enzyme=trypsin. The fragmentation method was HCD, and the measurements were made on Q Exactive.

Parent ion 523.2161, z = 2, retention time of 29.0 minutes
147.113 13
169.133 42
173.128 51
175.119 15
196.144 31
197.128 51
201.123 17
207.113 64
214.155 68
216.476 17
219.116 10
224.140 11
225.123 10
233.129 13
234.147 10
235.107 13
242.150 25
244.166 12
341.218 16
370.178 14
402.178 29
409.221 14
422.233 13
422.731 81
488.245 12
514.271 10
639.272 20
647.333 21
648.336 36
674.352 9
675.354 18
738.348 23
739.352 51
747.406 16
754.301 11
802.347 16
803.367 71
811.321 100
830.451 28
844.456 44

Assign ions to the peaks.
175.12 -> y1; 207.11 -> a2; 235.11 -> b2; 409.22 -> y3; 639.27 -> y5; 754.30 -> y6; 811.32 -> y7

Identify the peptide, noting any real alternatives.
AYGDDDFSR, 99%

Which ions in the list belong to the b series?
b2.

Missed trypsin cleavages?
Zero missed sites.

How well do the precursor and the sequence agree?
The calculated value is m/z 523.2147, and the resulting error is +2.7 ppm.